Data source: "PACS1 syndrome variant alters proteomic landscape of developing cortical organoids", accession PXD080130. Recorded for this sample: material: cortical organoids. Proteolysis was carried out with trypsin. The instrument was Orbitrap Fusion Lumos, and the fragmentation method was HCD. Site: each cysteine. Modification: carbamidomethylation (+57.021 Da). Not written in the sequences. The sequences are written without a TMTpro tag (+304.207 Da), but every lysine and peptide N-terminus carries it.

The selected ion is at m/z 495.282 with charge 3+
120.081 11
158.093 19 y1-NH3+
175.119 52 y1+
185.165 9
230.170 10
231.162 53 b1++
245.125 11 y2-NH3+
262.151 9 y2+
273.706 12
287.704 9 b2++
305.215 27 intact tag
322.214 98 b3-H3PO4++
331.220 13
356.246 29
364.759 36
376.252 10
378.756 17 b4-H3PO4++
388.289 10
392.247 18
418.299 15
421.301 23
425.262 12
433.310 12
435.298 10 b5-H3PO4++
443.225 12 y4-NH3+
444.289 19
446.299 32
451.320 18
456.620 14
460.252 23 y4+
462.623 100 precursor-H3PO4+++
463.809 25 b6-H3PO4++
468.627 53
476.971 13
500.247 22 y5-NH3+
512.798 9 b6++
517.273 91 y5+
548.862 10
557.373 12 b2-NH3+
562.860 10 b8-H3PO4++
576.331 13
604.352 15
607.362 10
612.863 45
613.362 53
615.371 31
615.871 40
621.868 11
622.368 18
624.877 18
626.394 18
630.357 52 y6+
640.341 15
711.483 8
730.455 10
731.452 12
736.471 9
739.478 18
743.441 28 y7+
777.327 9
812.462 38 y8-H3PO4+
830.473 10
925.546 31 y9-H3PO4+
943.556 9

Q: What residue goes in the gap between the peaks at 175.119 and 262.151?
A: For a gap of 87.032, the match is serine (S), with residue mass 87.032.

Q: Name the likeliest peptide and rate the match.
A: RLS[+79.9663]IIGPTSR 99%

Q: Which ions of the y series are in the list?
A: y1, y2, y4, y5, y6 and y7.

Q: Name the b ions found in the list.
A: b1, b2 and b6.

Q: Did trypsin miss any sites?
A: 1: after R1.

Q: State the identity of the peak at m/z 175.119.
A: m/z 175.119 is identified as y1+, representing the last residue (R), charge 1+.